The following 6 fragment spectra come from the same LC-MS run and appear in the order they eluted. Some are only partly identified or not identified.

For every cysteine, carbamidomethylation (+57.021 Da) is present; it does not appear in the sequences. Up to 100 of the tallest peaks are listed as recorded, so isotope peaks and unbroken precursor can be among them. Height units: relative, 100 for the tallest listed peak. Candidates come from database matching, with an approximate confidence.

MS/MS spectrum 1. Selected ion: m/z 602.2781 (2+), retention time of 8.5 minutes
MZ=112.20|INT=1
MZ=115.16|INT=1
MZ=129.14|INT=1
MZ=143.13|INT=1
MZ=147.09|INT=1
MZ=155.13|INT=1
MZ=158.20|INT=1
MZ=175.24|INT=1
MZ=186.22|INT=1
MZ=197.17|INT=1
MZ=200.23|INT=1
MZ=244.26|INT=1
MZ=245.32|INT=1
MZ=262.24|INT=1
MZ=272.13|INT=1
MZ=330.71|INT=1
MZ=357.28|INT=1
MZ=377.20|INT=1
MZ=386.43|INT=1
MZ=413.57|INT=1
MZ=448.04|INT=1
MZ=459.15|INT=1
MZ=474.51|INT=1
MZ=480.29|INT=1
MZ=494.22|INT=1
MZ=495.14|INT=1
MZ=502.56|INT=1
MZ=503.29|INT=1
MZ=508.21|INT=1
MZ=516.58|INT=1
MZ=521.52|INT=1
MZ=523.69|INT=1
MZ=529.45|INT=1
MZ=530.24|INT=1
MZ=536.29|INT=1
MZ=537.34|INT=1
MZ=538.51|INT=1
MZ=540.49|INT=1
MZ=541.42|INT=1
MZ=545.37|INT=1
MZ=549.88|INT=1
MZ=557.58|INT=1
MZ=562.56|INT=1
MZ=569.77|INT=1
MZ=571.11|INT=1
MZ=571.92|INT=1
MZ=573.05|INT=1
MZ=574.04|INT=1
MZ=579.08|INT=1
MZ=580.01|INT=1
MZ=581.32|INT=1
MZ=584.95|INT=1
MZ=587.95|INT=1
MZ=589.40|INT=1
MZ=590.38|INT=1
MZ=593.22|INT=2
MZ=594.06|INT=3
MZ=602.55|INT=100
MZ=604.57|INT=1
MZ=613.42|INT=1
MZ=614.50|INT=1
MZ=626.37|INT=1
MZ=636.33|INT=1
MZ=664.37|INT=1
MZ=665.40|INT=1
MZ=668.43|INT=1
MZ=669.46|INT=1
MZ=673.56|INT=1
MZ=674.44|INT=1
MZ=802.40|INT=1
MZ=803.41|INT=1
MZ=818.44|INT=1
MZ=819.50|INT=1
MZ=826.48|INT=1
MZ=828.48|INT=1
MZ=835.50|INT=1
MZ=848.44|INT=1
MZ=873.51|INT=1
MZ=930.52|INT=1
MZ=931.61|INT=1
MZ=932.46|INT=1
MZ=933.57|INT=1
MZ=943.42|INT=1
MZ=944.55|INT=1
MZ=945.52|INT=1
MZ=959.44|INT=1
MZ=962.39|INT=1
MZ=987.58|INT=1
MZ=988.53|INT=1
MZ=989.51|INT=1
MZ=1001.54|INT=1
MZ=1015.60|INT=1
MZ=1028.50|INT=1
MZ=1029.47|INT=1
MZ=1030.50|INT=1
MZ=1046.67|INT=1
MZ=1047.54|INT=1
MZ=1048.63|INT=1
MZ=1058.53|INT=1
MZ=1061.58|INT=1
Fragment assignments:
y1	175.24
y4	386.43
y6	540.49
y7	668.43
y12²⁺	538.51
y13²⁺	574.04
b2	129.14
b3	200.23
b7	536.29
b8	664.37
b10	818.44
b13	1029.47
y1-NH3	158.20
y3-NH3	272.13
y8-NH3	802.40
y9-NH3	873.51
y10-NH3	930.52
y12-NH3	1058.53
a6	357.28
a8	636.33
a13	1001.54
precursor-H2O²⁺	593.22
b7 iso1	537.34
y6 iso1	541.42
b8 iso1	665.40
y7 iso1	669.46
b10 iso1	819.50
y10-NH3 iso1	931.61
b13 iso1	1030.50
Top candidate: GAAGGAEQPGPGGR with a sodium ion in place of a proton (+21.982 Da); the site is not settled (90%)
Organism: Homo sapiens; Observed mass: 1202.542 Da

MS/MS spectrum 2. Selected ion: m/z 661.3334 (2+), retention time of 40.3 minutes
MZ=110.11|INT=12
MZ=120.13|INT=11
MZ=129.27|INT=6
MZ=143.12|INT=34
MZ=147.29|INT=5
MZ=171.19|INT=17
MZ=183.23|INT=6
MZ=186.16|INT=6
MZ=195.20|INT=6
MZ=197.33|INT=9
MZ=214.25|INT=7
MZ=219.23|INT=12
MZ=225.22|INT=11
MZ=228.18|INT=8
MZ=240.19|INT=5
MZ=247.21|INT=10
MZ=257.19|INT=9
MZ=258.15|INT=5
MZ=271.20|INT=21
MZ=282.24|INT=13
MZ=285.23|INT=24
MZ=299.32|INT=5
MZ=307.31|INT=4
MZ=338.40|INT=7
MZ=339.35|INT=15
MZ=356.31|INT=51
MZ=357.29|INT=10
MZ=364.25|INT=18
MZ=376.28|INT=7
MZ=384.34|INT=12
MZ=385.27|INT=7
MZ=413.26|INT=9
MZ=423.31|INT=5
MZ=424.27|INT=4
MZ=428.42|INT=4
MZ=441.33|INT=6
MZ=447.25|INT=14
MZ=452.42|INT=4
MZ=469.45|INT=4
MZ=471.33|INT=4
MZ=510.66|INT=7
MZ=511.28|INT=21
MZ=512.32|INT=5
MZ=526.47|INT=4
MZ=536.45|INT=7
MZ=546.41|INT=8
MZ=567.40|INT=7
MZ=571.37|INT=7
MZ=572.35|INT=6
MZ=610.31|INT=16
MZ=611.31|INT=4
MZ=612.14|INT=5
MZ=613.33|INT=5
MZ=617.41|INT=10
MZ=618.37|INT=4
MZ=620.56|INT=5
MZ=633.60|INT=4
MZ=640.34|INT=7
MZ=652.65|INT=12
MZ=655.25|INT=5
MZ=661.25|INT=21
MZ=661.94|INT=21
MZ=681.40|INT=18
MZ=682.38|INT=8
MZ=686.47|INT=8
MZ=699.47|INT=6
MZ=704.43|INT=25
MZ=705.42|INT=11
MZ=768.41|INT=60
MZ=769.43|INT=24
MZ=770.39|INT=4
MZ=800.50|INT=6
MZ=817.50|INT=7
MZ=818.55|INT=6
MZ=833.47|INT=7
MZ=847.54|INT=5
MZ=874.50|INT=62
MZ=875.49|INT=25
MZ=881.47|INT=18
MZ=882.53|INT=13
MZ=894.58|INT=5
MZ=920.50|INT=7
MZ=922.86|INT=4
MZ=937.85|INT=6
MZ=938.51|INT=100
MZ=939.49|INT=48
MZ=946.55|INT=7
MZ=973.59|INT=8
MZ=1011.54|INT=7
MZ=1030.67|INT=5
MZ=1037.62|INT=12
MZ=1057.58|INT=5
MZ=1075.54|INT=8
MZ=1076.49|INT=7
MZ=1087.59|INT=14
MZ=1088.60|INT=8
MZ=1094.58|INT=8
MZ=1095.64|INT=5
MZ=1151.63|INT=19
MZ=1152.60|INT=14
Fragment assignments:
y1	147.29
y2	307.31
y3	364.25
y4	511.28
y5	610.31
y6	681.40
y7	768.41
y8	881.47
y9	938.51
y10	1037.62
y11	1094.58
y12	1151.63
b2	171.19
b3	228.18
b4	285.23
b5	384.34
b6	441.33
y1-H2O	129.27
y9-H2O	920.50
b6-H2O	423.31
b7-H2O	536.45
a2	143.12
a4	257.19
a5	356.31
a6	413.26
precursor-H2O²⁺	652.65
y4 iso1	512.32
y5 iso1	611.31
y6 iso1	682.38
y7 iso1	769.43
y9 iso1	939.49
y11 iso1	1095.64
y12 iso1	1152.60
Top candidate: GLGGVGLSAVM[Oxidation]GCK (99%)
Mass error: -0.6 ppm; Explained intensity: 50%; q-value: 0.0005; Observed mass: 1320.652 Da

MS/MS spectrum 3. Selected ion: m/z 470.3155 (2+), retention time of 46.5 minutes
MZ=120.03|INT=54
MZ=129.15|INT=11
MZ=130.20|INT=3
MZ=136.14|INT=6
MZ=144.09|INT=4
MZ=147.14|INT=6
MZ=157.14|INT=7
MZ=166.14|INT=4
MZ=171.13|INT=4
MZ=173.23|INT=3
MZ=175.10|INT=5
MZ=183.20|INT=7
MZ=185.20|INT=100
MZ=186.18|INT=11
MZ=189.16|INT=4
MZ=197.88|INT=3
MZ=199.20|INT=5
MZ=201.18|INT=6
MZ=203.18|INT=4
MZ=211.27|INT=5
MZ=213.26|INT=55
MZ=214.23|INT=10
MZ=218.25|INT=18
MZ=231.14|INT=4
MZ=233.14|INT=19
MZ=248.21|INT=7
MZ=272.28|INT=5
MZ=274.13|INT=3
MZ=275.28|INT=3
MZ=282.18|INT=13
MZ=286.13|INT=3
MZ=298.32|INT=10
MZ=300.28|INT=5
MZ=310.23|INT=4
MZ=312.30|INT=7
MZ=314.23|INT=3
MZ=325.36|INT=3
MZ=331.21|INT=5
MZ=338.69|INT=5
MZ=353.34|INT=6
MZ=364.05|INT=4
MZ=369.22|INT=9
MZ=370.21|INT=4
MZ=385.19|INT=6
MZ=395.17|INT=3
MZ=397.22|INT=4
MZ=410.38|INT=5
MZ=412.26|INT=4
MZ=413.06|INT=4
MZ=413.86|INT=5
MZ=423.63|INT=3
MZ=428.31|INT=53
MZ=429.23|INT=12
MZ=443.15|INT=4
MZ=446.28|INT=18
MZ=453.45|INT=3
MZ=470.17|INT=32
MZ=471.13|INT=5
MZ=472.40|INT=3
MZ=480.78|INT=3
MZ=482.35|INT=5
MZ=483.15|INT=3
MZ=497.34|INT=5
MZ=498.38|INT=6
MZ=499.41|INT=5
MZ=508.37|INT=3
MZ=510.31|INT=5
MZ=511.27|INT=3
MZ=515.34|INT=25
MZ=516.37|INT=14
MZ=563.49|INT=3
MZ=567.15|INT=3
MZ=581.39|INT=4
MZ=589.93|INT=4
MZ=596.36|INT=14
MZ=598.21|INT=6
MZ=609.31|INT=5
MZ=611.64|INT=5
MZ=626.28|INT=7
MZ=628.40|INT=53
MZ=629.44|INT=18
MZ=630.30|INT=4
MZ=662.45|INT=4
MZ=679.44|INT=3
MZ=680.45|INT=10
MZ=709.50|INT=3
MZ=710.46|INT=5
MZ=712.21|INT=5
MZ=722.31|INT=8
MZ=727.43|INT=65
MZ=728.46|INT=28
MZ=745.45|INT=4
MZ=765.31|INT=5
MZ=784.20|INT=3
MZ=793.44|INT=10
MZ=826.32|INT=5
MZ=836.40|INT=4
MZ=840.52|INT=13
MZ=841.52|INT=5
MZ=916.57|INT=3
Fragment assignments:
y1	147.14
y2	218.25
y3	331.21
y4	428.31
y5	515.34
y6	628.40
y7	727.43
y8	840.52
b2	213.26
b3	312.30
b6	609.31
b8	793.44
y1-H2O	129.15
y2-NH3	201.18
y3-NH3	314.23
y5-H2O	497.34
y7-H2O	709.50
y7-NH3	710.46
a2	185.20
y4 iso1	429.23
y6 iso1	629.44
y7 iso1	728.46
y8 iso1	841.52
Top candidate: VLVLSPLAK (99%)
Mass error: -0.0 ppm; Explained intensity: 51%; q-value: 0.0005; Observed mass: 938.616 Da

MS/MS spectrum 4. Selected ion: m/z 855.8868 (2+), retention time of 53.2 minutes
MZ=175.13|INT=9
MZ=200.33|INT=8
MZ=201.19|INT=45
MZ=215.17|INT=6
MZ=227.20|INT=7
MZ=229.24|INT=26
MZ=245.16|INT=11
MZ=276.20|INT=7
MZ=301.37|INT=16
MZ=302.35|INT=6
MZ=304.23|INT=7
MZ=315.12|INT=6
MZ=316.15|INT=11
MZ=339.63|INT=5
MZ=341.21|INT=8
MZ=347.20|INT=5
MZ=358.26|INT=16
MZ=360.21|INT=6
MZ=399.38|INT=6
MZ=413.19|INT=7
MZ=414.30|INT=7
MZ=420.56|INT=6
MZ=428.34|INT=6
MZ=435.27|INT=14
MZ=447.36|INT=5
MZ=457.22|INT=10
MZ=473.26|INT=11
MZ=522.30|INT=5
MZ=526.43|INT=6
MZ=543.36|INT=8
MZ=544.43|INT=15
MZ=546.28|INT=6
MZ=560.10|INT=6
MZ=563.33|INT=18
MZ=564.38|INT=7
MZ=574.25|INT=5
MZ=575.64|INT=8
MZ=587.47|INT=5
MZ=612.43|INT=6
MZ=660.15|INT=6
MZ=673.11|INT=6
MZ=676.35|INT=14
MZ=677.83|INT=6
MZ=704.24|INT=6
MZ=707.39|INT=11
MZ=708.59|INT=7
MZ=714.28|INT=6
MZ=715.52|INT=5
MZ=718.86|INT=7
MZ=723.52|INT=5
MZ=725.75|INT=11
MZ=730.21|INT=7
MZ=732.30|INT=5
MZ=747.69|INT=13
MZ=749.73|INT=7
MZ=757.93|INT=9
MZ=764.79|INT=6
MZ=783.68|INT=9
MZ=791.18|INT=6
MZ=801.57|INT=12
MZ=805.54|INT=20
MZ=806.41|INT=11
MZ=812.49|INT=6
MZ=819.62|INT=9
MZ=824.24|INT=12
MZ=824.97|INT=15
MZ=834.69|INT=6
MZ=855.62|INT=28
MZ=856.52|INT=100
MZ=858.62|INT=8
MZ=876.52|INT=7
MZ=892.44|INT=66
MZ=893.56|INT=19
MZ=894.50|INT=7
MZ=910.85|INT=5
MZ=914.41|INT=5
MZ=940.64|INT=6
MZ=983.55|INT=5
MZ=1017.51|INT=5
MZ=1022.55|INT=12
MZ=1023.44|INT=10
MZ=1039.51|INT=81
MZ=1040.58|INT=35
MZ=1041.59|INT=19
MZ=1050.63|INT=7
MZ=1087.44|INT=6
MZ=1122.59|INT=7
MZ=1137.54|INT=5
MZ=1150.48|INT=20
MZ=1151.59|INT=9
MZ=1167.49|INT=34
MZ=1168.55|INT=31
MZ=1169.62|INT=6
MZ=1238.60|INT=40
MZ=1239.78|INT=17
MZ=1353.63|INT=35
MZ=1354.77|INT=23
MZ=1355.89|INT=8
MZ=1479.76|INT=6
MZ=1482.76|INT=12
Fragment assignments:
y1	175.13
y2	304.23
y3	435.27
y4	563.33
y5	676.35
y6	805.54
y7	892.44
y8	1039.51
y9	1167.49
y10	1238.60
y11	1353.63
y12	1482.76
b2	229.24
b3	358.26
b4	473.26
y4-NH3	546.28
y8-NH3	1022.55
b9-H2O	1017.51
a2	201.19
y4 iso1	564.38
y6 iso1	806.41
y7 iso1	893.56
y8-NH3 iso1	1023.44
y8 iso1	1040.58
y9 iso1	1168.55
y10 iso1	1239.78
y11 iso1	1354.77
Top candidate: DLEN[Deamidated]AQFSEIQMER (98%)
Mass error: +1.4 ppm; Explained intensity: 48%; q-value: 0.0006; Organism: Homo sapiens; Observed mass: 1709.759 Da

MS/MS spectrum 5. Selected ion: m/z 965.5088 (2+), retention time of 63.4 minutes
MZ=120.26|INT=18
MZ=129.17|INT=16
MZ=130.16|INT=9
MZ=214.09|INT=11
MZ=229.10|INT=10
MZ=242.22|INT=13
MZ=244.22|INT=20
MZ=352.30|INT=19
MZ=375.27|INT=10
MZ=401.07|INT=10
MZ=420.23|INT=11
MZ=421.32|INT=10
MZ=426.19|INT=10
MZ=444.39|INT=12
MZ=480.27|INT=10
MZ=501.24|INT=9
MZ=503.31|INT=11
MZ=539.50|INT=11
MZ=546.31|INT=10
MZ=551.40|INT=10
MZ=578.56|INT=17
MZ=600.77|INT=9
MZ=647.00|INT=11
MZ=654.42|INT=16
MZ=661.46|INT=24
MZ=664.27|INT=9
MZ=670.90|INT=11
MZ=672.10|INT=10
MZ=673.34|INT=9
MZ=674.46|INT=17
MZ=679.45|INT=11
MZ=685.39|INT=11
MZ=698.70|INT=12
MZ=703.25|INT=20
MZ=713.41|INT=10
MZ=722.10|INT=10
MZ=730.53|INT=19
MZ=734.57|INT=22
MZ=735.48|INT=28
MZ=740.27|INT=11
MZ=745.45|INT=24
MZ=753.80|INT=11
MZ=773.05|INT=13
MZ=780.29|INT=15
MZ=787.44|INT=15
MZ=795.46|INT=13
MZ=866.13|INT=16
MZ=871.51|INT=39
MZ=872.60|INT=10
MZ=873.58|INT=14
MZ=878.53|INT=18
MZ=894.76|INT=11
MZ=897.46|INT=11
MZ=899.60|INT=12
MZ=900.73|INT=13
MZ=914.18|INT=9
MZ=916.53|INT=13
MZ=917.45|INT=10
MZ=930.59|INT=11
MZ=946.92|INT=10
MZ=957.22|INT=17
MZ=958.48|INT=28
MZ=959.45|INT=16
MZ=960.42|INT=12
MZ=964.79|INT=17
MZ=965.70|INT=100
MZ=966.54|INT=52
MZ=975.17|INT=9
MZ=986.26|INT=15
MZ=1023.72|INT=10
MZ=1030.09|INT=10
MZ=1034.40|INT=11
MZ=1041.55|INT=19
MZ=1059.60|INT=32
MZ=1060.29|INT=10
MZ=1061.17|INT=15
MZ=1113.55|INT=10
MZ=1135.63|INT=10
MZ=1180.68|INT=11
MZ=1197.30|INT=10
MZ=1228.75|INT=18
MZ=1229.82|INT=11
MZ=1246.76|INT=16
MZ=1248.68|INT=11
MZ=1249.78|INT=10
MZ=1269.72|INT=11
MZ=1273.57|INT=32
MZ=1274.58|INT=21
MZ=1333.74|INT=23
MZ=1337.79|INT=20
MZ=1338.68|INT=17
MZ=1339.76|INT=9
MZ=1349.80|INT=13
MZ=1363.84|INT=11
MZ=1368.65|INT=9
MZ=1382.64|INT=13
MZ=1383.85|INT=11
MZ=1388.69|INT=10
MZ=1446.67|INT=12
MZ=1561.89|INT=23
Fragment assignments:
y4	420.23
y6	661.46
y8	871.51
y9	1034.40
y10	1135.63
y11	1248.68
y12	1349.80
b5	444.39
b8	795.46
b10	1059.60
b12	1269.72
b13	1382.64
y1-H2O	129.17
b5-H2O	426.19
b7-H2O	664.27
b9-H2O	878.53
a3	244.22
y8 iso1	872.60
y11 iso1	1249.78
Top candidate: TLGGDHTITYPILQAMAK (99%)
Mass error: +0.0 ppm; Explained intensity: 19%; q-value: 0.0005; Organism: Homo sapiens; Observed mass: 1929.003 Da

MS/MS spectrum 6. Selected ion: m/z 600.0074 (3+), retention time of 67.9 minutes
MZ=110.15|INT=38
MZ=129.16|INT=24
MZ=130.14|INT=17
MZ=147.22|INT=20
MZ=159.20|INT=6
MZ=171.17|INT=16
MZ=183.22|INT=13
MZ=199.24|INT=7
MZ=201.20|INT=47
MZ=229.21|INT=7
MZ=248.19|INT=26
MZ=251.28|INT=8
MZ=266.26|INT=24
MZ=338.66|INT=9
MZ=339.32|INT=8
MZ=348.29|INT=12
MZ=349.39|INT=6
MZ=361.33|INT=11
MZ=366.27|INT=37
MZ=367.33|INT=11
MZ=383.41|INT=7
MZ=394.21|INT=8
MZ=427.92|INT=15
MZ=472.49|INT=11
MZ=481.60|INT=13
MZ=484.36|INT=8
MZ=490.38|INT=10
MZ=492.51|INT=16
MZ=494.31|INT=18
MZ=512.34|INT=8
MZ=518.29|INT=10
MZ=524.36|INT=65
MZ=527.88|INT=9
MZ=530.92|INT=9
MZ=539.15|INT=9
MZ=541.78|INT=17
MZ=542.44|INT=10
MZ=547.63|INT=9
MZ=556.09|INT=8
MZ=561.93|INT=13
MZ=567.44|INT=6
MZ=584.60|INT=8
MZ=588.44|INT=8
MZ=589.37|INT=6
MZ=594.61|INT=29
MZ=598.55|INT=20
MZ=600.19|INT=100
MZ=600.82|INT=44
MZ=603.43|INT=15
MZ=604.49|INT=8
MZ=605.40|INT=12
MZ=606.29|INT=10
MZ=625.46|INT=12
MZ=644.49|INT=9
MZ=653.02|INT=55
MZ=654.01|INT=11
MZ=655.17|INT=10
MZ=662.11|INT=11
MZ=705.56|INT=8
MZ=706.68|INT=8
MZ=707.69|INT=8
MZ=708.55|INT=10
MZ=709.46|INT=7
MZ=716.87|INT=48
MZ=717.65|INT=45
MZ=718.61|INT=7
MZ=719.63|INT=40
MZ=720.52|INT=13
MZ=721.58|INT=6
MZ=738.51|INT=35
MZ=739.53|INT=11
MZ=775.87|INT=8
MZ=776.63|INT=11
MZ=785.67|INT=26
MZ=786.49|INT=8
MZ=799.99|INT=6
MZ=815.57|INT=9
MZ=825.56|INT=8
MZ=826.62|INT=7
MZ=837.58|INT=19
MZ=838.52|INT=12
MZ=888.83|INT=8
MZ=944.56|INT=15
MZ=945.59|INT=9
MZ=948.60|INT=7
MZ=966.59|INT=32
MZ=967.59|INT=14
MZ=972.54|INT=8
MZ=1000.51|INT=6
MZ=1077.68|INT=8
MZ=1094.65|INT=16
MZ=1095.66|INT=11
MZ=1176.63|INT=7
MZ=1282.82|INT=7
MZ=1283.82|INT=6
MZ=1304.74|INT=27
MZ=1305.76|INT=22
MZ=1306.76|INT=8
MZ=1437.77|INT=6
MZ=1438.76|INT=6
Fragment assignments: none made
Top candidate: none found
Observed mass: 1797.000 Da

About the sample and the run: This one is from Homo sapiens. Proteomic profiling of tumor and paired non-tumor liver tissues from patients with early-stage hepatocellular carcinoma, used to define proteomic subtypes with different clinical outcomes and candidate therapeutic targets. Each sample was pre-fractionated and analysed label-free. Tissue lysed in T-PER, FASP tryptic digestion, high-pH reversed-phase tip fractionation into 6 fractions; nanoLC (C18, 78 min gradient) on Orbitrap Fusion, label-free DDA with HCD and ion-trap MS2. enzyme=trypsin. Fragmentation was carried out by HCD, with Orbitrap Fusion as the instrument. The fragment scans are low resolution (about ±0.5 m/z).